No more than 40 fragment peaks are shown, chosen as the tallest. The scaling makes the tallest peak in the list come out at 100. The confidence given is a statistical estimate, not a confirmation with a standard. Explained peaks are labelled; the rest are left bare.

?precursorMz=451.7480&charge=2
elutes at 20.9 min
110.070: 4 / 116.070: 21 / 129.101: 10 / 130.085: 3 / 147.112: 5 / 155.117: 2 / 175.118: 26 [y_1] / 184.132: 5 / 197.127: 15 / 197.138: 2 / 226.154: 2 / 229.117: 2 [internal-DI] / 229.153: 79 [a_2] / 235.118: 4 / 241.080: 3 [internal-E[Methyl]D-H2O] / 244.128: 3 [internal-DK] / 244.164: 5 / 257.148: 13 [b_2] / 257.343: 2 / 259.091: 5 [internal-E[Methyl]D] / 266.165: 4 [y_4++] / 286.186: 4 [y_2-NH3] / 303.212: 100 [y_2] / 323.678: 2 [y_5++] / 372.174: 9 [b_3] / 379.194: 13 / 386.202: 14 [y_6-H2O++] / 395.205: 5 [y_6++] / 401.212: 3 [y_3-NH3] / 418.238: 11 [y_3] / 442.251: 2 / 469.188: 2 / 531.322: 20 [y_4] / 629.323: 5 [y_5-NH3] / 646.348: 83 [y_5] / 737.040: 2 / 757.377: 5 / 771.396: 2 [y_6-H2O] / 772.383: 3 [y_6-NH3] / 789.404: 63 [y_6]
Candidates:
1. IE[Methyl]DIDKR - strong
Molecular formula: C38H67N11O14
Theoretical neutral mass: 901.4869 Da
Mass error: -6.0 ppm
Cleavages seen: 6 of 6
Protein's organism: Flavobacterium johnsoniae
Measured neutral mass: 901.481 Da
Order not fixed by the main ion series: none

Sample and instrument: The material is from Flavobacterium johnsoniae UW101. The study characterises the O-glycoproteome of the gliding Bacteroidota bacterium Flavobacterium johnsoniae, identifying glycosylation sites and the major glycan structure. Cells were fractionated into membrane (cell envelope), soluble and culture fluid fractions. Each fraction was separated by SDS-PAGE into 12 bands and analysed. The sample: strain: UW101; material: soluble fraction; extract: SDS-PAGE gel bands, trypsin digest. Proteolytic enzyme: trypsin. Acquired on Orbitrap Fusion Lumos.